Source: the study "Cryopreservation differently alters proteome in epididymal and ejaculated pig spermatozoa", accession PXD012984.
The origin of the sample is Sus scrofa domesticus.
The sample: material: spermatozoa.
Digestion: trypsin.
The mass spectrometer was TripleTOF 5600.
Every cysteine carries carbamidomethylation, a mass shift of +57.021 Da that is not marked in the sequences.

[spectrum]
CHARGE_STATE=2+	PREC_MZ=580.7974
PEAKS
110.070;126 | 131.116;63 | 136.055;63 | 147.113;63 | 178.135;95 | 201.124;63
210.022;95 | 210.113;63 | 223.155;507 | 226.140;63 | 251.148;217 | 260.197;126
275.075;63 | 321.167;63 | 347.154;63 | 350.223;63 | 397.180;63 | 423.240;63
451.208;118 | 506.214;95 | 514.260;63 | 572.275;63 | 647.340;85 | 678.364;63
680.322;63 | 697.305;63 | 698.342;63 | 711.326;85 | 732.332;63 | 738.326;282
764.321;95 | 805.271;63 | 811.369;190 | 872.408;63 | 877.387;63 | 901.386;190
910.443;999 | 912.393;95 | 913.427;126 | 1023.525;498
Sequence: HIVNCNYLK (99%)
Elemental formula: C51H81N15O14S
Monoisotopic mass: 1159.5808 Da
Mass error: -0.5 ppm
Explained intensity: 64%
Protein match: Adenosine 5'-monophosphoramidase HINT3 (HINT3, A0A8D0JUM2)
Residues: 92-100
Precursor neutral mass: 1159.580 Da
Order not fixed by the main ion series: N4-N6
Assigned peaks: 110.070 = Imm-H, 147.113 = y1, 223.155 = a2, 251.148 = b2, 260.197 = y2, 350.223 = b3, 451.208 = b7 2+, 572.275 = parent-NH3 2+, 738.326 = b6, 811.369 = y6, 901.386 = b7, 910.443 = y7, 1023.525 = y8